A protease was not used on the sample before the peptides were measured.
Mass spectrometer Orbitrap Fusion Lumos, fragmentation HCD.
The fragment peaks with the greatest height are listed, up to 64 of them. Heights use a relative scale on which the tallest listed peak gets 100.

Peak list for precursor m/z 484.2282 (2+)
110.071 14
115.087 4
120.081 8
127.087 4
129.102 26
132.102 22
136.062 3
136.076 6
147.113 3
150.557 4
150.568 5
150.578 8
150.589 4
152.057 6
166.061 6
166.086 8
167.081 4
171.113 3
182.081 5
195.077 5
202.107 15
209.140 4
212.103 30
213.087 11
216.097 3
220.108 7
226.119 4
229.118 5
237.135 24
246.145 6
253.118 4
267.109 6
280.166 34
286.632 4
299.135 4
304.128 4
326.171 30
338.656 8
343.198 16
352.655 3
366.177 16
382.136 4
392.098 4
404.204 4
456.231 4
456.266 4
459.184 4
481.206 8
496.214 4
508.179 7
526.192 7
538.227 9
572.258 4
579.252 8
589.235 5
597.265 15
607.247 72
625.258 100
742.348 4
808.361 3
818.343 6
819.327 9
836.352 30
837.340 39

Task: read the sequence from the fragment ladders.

The precursor, m/z 484.2282 with charge state 2+, has neutral mass 966.442 Da.

y series, C-terminal end first, starting from the mass of water plus a proton (19.018):
y1 132.102: +113.084 = L/I
y2 246.145: +114.043 = N
y3 343.198: +97.053 = P
From the final y ion to the whole peptide (MH+): 624.25 = residues not identified by this step

Start at 1.007 (a proton) and follow the b series from the N-terminus:
b2 237.135: +236.128 = a gap consistent with H + V
b3 366.177: +129.042 = E
b4 481.206: +115.029 = D
b5 538.227: +57.021 = G
b6 625.258: +87.031 = S
b8 836.352: +211.094 = a gap consistent with N + P
Beyond the last b ion, up to the whole peptide (MH+, less water): 113.09 = L/I

The steps fix <gap 236.128>EDGSPNL, where a mass stands for residues that they leave open. L is written for L/I.

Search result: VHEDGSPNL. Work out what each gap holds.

VH weighs 236.127, for the gap of 236.128.
Peptide mass: 966.441 Da (calculated).

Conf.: firm
Fragment ions:
625.258,b6
607.247,b6-H2O
836.352,b8
212.103,internal PN
326.171,y3-NH3
237.135,b2
132.102,y1
343.198,y3
366.177,b3
597.265,a6
110.071,imm(H)
819.327,b8-NH3
538.227,b5
481.206,b4
267.109,internal HE
818.343,b8-H2O
246.145,y2
229.118,y2-NH3
304.128,b6-H2O++
299.135,internal SPN
382.136,internal HED
209.140,a2
352.655,b7-H2O++
808.361,a8